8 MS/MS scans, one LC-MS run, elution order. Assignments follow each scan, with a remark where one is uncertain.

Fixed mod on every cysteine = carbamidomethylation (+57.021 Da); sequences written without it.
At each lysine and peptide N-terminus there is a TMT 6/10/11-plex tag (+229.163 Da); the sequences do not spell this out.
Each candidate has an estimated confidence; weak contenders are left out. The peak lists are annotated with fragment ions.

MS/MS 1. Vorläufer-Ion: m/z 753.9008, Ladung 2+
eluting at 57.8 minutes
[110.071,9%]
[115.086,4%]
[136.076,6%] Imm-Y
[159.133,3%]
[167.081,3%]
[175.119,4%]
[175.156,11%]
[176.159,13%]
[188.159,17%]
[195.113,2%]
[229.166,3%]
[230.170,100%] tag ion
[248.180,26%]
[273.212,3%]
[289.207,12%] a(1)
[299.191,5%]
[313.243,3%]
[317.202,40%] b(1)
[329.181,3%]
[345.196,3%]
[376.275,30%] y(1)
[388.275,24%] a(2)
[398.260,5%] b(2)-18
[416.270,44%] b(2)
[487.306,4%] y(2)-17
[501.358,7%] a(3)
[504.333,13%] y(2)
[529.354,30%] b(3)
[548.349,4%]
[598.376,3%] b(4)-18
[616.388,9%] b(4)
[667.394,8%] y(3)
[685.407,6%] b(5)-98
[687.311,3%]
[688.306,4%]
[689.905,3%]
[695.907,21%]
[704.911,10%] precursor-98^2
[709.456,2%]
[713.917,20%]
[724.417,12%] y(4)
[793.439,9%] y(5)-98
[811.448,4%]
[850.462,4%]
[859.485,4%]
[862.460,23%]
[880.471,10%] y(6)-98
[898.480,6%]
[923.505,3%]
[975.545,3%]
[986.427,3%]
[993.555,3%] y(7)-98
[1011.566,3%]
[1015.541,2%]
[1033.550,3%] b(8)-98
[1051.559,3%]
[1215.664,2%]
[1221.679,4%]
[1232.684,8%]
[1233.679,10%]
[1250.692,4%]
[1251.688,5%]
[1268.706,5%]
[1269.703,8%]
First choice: SVLSS(ph)GYQK
Probability: 75%
Close rivals: SVLS(ph)SGYQK, 20%

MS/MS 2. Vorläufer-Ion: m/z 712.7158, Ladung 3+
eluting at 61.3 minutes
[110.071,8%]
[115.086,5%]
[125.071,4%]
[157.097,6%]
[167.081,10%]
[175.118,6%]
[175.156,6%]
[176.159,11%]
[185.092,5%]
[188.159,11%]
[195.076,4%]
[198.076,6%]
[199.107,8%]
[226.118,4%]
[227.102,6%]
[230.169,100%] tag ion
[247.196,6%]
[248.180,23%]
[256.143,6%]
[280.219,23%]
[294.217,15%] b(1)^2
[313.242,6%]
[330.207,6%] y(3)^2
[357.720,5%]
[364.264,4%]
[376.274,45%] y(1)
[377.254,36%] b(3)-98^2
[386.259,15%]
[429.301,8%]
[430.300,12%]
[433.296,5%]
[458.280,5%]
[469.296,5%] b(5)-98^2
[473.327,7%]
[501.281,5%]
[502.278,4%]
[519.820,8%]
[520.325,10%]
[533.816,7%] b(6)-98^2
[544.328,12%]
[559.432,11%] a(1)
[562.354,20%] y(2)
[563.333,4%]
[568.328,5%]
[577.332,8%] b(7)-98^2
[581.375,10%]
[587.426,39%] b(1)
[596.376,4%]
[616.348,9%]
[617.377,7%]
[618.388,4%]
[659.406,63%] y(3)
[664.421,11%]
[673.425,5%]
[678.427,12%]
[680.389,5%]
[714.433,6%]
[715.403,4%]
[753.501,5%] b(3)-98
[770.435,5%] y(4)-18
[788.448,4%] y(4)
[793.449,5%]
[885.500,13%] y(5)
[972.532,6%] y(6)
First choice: KPS(ph)PSESPEPWK
Probability: 90%
Close rivals: KPSPS(ph)ESPEPWK, 10%

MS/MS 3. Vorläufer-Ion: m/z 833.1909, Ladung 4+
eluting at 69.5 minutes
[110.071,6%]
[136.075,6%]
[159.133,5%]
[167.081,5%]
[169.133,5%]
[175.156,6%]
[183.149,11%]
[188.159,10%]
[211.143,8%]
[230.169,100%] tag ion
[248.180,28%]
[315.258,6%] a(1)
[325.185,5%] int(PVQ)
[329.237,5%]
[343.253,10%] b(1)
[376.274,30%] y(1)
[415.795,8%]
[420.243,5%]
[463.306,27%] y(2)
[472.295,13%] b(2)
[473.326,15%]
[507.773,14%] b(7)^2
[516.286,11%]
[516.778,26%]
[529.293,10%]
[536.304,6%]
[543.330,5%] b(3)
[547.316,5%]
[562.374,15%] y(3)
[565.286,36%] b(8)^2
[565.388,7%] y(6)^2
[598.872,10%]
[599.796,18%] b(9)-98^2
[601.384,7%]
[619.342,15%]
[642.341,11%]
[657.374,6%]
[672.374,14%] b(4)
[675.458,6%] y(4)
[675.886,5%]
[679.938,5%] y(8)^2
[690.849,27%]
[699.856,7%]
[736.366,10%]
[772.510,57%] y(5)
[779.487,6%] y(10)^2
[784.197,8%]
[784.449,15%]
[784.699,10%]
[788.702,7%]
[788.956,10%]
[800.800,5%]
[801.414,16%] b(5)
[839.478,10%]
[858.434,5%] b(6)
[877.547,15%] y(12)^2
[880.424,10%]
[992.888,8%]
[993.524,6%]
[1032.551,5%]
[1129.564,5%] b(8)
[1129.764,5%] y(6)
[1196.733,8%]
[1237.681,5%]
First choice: LEAEEGRN(deam)S(ph)LS(ph)PVQATQKPLVSK
Probability: 90%

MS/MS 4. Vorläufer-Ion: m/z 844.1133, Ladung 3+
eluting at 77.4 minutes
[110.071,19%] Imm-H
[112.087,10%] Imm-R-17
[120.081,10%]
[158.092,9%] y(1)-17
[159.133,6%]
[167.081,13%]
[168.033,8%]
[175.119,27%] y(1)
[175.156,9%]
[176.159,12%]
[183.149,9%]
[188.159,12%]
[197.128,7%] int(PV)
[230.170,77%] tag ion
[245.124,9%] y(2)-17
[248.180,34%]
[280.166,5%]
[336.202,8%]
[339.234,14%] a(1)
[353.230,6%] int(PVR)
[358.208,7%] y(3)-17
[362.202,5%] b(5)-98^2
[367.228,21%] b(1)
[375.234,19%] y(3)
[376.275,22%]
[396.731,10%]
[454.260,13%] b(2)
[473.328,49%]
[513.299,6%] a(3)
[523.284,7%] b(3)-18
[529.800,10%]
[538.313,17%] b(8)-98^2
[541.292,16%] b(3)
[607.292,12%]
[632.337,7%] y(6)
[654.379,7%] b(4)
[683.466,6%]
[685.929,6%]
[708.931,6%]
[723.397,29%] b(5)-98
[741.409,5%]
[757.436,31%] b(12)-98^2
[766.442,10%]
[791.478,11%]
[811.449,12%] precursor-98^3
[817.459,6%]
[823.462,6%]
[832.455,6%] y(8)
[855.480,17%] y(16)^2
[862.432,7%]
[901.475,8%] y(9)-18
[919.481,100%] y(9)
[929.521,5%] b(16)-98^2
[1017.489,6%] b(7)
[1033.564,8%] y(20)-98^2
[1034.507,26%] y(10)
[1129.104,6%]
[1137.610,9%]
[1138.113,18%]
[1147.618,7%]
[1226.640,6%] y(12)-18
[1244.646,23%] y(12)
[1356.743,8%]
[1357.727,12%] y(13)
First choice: HSSIS(ph)PVRLPLN(deam)SSLGAELSR
Probability: 90%

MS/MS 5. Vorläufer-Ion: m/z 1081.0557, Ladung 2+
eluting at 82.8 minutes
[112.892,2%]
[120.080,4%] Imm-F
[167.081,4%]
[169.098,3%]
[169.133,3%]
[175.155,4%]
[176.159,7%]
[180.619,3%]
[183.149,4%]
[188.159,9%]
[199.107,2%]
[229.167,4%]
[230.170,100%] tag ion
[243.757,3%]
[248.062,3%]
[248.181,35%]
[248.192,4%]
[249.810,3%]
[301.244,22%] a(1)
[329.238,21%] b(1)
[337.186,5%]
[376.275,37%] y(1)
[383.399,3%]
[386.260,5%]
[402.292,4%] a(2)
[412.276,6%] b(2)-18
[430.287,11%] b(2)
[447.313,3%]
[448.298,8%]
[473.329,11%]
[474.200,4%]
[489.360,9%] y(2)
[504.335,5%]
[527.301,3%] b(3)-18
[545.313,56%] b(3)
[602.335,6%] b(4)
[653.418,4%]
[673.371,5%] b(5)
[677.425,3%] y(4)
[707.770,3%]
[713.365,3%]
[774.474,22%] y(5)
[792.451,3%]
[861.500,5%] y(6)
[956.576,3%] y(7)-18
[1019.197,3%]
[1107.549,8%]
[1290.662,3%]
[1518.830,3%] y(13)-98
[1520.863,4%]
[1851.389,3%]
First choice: VTN(deam)GAFT(ph)GEISPGMIK
Probability: 90%

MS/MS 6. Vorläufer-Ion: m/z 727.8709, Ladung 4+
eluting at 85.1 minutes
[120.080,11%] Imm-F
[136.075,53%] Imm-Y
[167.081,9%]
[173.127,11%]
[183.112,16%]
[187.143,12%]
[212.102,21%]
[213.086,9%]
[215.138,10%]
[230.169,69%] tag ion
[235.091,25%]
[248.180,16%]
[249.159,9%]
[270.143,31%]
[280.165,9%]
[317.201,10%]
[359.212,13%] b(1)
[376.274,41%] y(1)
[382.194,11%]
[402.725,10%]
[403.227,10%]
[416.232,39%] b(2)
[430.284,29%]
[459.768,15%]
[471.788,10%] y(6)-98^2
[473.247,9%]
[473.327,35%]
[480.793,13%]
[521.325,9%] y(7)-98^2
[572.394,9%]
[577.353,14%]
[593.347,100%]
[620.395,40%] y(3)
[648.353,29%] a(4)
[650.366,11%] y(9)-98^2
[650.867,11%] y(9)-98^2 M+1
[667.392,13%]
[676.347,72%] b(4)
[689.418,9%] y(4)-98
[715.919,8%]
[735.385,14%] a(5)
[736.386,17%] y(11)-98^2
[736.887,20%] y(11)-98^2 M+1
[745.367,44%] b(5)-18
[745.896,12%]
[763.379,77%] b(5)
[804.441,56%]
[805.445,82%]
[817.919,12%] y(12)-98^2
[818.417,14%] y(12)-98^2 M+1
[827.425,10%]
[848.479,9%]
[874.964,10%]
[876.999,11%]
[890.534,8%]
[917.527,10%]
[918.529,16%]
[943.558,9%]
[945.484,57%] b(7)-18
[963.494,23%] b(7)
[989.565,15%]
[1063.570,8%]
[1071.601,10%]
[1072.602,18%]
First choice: EGPYSISVLYGDEEVPRS(ph)PFK as its M+1 isotope
Probability: 98%

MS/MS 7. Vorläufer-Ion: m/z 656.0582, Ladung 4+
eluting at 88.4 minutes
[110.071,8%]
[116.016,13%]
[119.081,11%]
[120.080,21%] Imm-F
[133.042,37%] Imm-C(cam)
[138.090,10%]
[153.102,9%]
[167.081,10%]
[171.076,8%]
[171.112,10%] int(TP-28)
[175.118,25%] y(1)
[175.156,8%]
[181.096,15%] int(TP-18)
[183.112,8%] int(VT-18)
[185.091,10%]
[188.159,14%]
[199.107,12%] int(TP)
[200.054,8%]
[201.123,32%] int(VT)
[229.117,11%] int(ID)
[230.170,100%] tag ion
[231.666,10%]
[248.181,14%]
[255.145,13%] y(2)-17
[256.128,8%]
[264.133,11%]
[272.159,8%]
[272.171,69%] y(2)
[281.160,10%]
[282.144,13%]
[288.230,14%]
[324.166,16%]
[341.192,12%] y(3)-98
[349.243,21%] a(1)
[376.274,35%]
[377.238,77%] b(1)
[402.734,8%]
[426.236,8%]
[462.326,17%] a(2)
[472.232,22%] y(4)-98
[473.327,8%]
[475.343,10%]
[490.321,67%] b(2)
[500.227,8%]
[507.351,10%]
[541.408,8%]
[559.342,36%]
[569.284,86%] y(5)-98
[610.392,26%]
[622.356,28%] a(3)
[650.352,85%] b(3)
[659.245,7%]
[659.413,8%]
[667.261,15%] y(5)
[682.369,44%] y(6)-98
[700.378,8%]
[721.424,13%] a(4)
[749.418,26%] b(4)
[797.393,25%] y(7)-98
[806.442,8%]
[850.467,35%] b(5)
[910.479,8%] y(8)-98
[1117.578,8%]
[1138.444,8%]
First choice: FICVTPTTCSNTIDLPMS(ph)PR as its M+2 isotope
Probability: 65%
Close rivals: FICVTPTTCSN(deam)TIDLPMS(ph)PR as its M+1 isotope, 30%

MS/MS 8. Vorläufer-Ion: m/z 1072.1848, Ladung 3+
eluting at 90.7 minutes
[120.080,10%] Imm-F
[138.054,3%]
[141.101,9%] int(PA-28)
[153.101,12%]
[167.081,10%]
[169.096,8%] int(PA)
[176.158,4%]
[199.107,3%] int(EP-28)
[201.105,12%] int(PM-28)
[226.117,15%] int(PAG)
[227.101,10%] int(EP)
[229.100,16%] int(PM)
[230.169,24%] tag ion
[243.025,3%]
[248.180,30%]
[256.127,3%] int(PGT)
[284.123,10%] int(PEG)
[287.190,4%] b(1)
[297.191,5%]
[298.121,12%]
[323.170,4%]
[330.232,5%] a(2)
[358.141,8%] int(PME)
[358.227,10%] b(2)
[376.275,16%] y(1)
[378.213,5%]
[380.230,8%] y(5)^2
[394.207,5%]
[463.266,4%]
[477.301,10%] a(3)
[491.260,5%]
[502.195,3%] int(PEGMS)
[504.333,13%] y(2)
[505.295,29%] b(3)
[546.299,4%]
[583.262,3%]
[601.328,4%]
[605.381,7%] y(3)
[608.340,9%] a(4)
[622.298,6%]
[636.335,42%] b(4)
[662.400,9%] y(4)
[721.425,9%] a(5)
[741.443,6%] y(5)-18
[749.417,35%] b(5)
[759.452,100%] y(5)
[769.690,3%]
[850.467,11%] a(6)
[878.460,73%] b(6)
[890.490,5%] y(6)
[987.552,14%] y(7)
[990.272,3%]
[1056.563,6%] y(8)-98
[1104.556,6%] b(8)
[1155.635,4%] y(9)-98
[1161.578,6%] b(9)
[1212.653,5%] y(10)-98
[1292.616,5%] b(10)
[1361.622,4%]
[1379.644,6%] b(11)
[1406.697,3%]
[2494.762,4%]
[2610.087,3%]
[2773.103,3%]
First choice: GAFMLEPEGMSPMEPAGVS(ph)PMPGTQK
Probability: 99%

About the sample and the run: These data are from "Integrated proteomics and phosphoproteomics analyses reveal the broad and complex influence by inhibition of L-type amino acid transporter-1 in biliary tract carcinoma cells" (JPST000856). The origin of the sample is Homo sapiens. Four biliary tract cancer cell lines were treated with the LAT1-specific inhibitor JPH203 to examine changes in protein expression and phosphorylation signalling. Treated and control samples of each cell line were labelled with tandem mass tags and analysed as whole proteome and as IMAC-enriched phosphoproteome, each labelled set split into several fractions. Sample conditions: strain: KKU-213; material: biliary tract cancer cells; extract: IMAC phosphopeptide enrichment. Digestion of the proteins employed trypsin. The mass spectrometer used for acquisition was Q Exactive.